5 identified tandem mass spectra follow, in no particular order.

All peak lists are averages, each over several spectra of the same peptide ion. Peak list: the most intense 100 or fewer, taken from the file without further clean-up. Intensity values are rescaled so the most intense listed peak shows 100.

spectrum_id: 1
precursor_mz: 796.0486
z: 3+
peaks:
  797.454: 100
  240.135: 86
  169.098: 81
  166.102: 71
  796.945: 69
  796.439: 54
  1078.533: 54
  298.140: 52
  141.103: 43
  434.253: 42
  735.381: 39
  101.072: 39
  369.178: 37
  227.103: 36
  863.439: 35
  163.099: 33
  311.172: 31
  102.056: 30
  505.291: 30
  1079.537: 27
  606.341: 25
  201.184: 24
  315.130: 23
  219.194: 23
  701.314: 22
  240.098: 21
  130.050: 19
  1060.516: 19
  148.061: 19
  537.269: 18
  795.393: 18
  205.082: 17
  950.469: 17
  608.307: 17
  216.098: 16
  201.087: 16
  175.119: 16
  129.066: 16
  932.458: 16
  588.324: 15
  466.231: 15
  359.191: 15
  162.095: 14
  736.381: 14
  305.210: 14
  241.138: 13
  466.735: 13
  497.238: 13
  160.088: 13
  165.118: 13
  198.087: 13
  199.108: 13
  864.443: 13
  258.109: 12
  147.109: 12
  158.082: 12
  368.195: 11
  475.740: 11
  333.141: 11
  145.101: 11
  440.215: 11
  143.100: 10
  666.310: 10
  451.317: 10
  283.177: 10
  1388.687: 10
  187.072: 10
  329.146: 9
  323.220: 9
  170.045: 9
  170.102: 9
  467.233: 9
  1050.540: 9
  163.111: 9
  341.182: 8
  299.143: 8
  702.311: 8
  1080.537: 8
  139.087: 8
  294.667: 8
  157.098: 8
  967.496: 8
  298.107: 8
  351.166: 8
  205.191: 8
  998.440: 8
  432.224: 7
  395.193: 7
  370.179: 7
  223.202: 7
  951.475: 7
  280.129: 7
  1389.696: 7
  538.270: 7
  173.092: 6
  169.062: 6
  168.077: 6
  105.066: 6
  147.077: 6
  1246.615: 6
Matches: {"[+304.2054]-EATEQSQPAAAPEAPAAEQGE": "99%"}
Source protein: Polyribonucleotide nucleotidyltransferase (pnp, P05055)
Peak identities:
* 101.07 = imm(Q)
* 102.06 = imm(E)
* 130.05 = y1-H2O+
* 148.06 = y1+
* 187.07 = y2-H2O+
* 205.08 = y2+
* 240.14 = internal PAA
* 241.14 = internal PAA M+1
* 280.13 = internal APE-H2O
* 298.14 = internal APE
* 299.14 = internal APE M+1
* 305.21 = cleaved tag
* 311.17 = internal PAAA
* 315.13 = y3-H2O+
* 329.15 = internal AEQ
* 333.14 = y3+
* 368.20 = internal QPAA
* 369.18 = internal AAPE
* 370.18 = internal AAPE M+1
* 395.19 = internal PEAP
* 434.25 = b1+
* 466.23 = internal PEAPA
* 467.23 = internal PEAPA M+1
* 497.24 = internal PAAEQ
* 505.29 = b2+
* 537.27 = internal PAAAPE
* 538.27 = internal PAAAPE M+1
* 588.32 = b3-H2O+
* 606.34 = b3+
* 701.31 = y7+
* 702.31 = y7+ M+1
* 735.38 = b4+
* 736.38 = b4+ M+1
* 863.44 = b5+
* 864.44 = b5+ M+1
* 932.46 = b6-H2O+
* 950.47 = b6+
* 951.48 = b6+ M+1
* 998.44 = y10+
* 1050.54 = a7+
* 1060.52 = b7-H2O+
* 1078.53 = b7+
* 1079.54 = b7+ M+1
* 1080.54 = b7+ M+2
* 1246.62 = b9+
* 1388.69 = b11+
* 1389.70 = b11+ M+1

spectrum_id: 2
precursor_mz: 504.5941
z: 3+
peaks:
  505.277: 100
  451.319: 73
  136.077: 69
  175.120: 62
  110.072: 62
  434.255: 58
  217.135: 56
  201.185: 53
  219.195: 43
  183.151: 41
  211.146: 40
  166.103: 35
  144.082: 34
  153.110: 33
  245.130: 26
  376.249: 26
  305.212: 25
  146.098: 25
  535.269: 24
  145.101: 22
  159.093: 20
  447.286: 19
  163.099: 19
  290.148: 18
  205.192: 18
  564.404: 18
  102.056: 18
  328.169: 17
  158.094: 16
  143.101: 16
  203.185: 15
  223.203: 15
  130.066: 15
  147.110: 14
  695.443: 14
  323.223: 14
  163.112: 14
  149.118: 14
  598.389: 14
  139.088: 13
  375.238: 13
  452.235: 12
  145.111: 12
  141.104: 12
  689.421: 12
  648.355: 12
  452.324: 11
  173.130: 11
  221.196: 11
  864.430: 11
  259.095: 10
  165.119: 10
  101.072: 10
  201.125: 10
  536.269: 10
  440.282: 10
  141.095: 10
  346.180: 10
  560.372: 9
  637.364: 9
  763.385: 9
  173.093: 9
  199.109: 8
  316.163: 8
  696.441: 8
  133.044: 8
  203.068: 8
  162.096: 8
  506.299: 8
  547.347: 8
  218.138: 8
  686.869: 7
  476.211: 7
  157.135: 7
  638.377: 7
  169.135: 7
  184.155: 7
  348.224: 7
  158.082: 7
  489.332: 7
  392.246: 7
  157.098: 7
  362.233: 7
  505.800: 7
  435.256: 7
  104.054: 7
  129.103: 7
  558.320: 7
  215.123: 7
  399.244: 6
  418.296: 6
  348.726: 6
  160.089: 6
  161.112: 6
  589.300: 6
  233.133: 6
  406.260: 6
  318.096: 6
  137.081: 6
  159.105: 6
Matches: {"[+304.2054]-ELSDDLC[+57.0215]SLR": "90%"}
Source protein: Exoribonuclease 2 (rnb, P30850)
Peak identities:
* 102.06 = imm(E)
* 133.04 = imm(C(cam))
* 158.09 = y1-NH3+
* 175.12 = y1+
* 305.21 = cleaved tag
* 375.24 = y3+
* 406.26 = a1+
* 434.26 = b1+
* 435.26 = b1+ M+1
* 535.27 = y4+
* 536.27 = y4+ M+1
* 547.35 = b2+
* 648.36 = y5+
* 763.39 = y6+
* 864.43 = b5+

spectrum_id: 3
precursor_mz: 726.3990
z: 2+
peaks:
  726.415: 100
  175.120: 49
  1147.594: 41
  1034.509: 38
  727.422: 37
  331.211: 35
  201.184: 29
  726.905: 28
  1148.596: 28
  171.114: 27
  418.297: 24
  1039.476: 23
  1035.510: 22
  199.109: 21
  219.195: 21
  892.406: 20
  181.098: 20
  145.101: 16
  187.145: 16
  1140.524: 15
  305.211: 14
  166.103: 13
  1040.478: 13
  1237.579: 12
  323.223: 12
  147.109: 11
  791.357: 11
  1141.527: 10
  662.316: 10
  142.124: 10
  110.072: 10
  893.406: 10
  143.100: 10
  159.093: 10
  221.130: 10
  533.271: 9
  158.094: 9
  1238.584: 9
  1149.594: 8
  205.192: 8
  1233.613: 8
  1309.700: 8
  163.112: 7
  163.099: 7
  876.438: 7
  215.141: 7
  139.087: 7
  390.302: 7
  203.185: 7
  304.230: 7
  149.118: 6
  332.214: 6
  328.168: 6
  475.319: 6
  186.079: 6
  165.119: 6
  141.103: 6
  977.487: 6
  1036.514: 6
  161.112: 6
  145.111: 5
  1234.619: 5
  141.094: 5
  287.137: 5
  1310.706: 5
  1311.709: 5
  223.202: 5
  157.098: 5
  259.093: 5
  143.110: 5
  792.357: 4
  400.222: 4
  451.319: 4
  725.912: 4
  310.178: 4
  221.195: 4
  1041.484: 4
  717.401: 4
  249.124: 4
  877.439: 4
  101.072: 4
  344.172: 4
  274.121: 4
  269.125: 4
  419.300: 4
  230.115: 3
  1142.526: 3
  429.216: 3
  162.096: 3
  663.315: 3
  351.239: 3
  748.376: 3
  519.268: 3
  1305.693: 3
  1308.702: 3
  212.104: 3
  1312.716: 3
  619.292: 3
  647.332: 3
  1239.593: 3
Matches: {"[+304.2054]-IGTGATQASWR": "99%"}
Source protein: Trehalose-6-phosphate phosphatase (otsB, P31678)
Peak identities:
* 101.07 = imm(Q)
* 158.09 = y1-NH3+
* 159.09 = imm(W)
* 175.12 = y1+
* 212.10 = internal TGA-H2O
* 230.12 = internal TGA
* 269.13 = internal QAS-H2O
* 287.14 = internal QAS
* 305.21 = cleaved tag
* 344.17 = y2-NH3+
* 390.30 = a1+
* 418.30 = b1+
* 419.30 = b1+ M+1
* 475.32 = b2+
* 519.27 = y4+
* 647.33 = y5+
* 717.40 = precursor-H2O++
* 748.38 = y6+
* 876.44 = y8+
* 877.44 = y8+ M+1
* 977.49 = y9+
* 1034.51 = y10+
* 1035.51 = y10+ M+1
* 1036.51 = y10+ M+2

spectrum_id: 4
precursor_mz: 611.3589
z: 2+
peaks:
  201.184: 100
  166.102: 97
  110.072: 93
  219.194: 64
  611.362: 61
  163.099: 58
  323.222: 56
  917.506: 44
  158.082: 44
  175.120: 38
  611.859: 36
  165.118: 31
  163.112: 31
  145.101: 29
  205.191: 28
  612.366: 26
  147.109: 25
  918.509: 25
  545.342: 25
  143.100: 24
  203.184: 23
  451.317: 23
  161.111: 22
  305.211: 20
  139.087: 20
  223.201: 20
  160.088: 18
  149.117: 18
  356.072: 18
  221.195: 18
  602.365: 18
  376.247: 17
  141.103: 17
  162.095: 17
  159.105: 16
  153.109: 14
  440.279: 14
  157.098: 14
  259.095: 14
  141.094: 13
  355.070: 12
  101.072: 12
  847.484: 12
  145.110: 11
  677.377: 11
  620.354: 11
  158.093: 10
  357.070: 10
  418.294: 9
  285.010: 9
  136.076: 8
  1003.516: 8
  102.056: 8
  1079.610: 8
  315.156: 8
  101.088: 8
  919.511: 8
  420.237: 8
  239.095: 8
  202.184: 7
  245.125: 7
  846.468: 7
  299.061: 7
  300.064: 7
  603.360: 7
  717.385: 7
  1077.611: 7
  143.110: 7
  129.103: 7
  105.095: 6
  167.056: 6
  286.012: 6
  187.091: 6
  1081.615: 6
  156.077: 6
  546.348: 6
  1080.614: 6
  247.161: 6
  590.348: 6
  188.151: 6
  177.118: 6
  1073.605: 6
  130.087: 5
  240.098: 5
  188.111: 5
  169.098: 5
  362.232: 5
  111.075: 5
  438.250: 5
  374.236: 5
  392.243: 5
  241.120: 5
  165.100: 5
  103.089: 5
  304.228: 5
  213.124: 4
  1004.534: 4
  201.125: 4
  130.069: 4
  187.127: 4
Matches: {"[+304.2054]-ASVDIGISR": "90%"}
Source protein: Alpha-2-macroglobulin (yfhM, P76578)
Peak identities:
* 158.09 = y1-NH3+
* 175.12 = y1+
* 245.13 = y2-NH3+
* 305.21 = cleaved tag
* 376.25 = b1+
* 545.34 = y5+
* 546.35 = y5+ M+1
* 602.37 = precursor-H2O++
* 611.36 = precursor++
* 611.86 = precursor++ M+1
* 612.37 = precursor++ M+2
* 677.38 = b4+
* 846.47 = y8+
* 847.48 = b6+

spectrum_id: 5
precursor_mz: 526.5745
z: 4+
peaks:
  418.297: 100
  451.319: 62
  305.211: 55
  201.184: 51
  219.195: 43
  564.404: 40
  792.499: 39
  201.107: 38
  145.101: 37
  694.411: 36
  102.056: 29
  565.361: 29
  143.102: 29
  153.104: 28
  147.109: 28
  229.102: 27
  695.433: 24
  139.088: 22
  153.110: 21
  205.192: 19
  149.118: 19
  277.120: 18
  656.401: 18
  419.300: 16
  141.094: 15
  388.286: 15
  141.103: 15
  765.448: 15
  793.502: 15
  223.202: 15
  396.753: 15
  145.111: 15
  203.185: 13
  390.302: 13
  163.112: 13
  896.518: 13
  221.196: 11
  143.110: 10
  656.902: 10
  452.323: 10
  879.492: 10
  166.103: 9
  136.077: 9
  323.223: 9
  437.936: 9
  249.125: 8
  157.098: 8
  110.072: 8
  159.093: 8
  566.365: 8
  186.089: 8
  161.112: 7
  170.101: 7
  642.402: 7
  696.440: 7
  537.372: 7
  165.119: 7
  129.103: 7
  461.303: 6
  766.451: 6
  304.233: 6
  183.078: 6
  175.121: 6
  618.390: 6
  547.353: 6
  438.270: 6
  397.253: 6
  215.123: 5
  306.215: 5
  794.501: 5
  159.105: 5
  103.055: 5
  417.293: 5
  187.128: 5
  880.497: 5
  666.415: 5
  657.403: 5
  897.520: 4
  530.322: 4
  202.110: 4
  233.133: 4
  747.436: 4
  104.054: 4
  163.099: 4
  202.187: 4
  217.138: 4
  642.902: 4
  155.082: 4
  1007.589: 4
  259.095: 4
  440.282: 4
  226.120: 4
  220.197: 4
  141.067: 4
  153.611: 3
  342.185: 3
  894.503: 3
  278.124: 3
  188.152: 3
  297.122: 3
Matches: {"[+304.2054]-IFEANK[+304.2054]PMLK[+304.2054]": "99%"}
Source protein: Potassium binding protein Kbp (kbp, P0ADE6)
Peak identities:
* 102.06 = imm(E)
* 104.05 = imm(M)
* 305.21 = cleaved tag
* 306.22 = cleaved tag M+1
* 342.19 = internal PML
* 390.30 = a1+
* 396.75 = y4++
* 397.25 = y4++ M+1
* 418.30 = b1+
* 419.30 = b1+ M+1
* 451.32 = y1+
* 452.32 = y1+ M+1
* 537.37 = a2+
* 547.35 = b2-H2O+
* 564.40 = y2+
* 618.39 = internal ANK[+304.2054]
* 656.40 = b6++
* 656.90 = b6++ M+1
* 657.40 = b6++ M+2
* 666.42 = a3+
* 694.41 = b3+
* 747.44 = b4-H2O+
* 765.45 = b4+
* 766.45 = b4+ M+1
* 792.50 = y4+
* 793.50 = y4+ M+1
* 794.50 = y4+ M+2
* 879.49 = b5+
* 880.50 = b5+ M+1

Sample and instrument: Organism of origin: Escherichia coli. Peptides were fragmented with HCD.